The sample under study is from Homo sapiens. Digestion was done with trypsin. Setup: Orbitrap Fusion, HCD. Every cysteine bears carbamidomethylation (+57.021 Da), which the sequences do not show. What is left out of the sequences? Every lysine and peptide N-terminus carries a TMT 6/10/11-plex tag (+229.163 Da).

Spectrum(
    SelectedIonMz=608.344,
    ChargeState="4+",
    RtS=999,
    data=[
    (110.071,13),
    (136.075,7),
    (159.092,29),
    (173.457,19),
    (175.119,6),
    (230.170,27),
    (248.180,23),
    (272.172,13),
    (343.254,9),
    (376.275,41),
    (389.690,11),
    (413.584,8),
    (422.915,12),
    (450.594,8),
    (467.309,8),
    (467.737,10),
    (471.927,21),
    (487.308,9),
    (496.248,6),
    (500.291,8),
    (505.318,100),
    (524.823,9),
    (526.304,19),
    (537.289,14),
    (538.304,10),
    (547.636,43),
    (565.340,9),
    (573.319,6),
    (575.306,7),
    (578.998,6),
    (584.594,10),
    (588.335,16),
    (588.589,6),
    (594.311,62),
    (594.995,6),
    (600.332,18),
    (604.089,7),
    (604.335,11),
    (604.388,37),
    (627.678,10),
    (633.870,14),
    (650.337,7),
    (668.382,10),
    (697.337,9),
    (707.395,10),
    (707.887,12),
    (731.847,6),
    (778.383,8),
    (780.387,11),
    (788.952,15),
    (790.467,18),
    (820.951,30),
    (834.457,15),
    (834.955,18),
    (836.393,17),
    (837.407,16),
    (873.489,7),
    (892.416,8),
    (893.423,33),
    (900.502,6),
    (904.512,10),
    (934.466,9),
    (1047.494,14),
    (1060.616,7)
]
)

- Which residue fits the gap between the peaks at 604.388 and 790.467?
  Taking the difference yields 186.079, in agreement with tryptophan (W), residue mass 186.079.

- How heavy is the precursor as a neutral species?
  It is 2429.347 Da, since (m/z − 1.00728) × 4 gives that value.

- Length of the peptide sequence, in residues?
  Its length is 13 residues.

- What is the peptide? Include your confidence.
  RKEQEHM(ox)INWVEK 99%

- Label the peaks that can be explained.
  - H immonium, 110.071
- W immonium, 159.092
- intact tag, 230.170
- y1, 376.275
- b6+++, 422.915
- b7+++, 471.927
- y2-H2O, 487.308
- y6-H2O++, 500.291
- y2, 505.318
- b9+++, 547.636
- b5++, 565.340
- p-NH3++++, 604.089
- p-NH3++++ M+1, 604.335
- y3, 604.388
- b6++, 633.870
- y4, 790.467
- b9++, 820.951
- y5, 904.512

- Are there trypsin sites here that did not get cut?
  Cleavage was missed after R1 and K2, for a total of 2.